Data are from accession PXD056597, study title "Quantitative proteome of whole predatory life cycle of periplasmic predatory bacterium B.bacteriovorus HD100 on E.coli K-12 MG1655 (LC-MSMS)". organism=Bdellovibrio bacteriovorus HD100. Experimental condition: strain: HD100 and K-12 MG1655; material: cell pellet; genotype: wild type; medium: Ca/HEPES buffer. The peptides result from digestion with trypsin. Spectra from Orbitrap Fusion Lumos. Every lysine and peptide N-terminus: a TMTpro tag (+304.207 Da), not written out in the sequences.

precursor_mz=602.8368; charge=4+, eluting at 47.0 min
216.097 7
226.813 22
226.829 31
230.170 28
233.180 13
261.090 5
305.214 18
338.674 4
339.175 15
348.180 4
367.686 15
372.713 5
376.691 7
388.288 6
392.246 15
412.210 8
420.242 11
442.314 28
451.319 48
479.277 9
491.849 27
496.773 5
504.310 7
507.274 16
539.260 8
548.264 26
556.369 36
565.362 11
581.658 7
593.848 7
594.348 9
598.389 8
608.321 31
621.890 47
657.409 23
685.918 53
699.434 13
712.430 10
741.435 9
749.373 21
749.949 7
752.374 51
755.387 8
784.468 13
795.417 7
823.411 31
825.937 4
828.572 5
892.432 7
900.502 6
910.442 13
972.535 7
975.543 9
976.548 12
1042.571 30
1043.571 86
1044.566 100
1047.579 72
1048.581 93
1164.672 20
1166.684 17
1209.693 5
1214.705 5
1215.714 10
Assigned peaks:
- y7(2+), 685.918
- b5, 752.374
- y1, 451.319
- y5(2+), 621.890
- y4(2+), 556.369
- b3, 608.321
- b6, 823.411
- y2(2+), 442.314
- y3(2+), 491.849
- y6(2+), 657.409
- cleaved tag, 305.214
- b1, 392.246
- b7, 910.442
- y8-NH3(2+), 741.435
- b2, 479.277
- y8(2+), 749.949
- a6, 795.417
- b7-H2O, 892.432
- internal-SGA, 216.097
Potential peptides:
1) SSESGASQGAMEVKK: 0.99
Modifications: only the fixed ones | Precursor mass error: -0.7 ppm | Intensity explained: 36% | Source protein: Methyl-accepting chemotaxis protein (Bd3092, Q6MIQ9) | Position in protein: 292-306 | Protein's organism: Bdellovibrio bacteriovorus | Order not shown by the fragments: S4-G5